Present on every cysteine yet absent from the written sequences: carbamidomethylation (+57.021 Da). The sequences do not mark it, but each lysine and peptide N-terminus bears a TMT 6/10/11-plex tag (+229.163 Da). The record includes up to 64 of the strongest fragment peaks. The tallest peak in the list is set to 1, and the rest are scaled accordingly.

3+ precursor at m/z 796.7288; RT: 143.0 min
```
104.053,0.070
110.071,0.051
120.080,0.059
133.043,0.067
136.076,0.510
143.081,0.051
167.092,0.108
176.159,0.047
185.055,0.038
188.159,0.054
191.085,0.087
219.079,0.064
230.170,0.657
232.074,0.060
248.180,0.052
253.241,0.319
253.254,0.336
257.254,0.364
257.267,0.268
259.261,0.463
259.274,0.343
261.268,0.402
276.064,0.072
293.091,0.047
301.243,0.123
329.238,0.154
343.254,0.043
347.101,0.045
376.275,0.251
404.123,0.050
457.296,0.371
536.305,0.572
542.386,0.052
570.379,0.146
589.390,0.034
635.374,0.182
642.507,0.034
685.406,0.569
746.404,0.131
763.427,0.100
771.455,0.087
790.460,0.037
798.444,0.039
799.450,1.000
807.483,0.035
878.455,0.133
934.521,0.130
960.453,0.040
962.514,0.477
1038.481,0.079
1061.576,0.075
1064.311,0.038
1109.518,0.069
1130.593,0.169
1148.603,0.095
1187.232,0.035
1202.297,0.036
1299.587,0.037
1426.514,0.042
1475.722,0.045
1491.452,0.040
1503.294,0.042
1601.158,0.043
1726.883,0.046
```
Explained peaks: {"376.275": "y1", "536.305": "y2", "635.374": "y3", "763.427": "y4", "878.455": "y5", "1038.481": "y6", "1109.518": "y7", "329.238": "b1", "457.296": "b2", "570.379": "b3", "685.406": "b4", "799.450": "b5", "962.514": "b6", "1061.576": "b7", "1148.603": "b8", "746.404": "y4-NH3", "1130.593": "b8-H2O", "301.243": "a1", "542.386": "a3", "771.455": "a5", "934.521": "a6", "191.085": "internal SM-CO", "219.079": "internal SM", "232.074": "internal AC", "276.064": "internal CD", "347.101": "internal ACD", "404.123": "internal CDQ", "104.053": "immonium M", "133.043": "immonium C(cam)", "136.076": "immonium Y", "230.170": "tag ion"}
Peptide: VQIDNYVSMACDQVCK
Assignment confidence: high
Mods: only the fixed ones
Chemical formula: C95[13C]8H168N24[15N]2O32S3
Calculated mass: 2387.1689 Da
Backbone bonds with an ion: 15 of 15
Species: Mytilus galloprovincialis
Measured neutral mass: 2387.165 Da
Order not shown by the fragments: none

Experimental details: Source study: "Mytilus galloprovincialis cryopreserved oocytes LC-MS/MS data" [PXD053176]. Species of origin: Mytilus galloprovincialis. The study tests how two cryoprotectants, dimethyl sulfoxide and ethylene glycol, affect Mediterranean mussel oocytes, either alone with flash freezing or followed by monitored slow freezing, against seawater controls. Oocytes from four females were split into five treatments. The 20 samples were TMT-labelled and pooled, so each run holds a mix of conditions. Recorded for this sample: material: oocytes; multiplexed conditions: seawater control, DMSO 1.5 M, ethylene glycol 1.5 M, each cryoprotectant with flash freezing or monitored slow freezing; fraction: 5. Proteins were cut into peptides with trypsin. Measurements were performed with LTQ Orbitrap Elite as the instrument.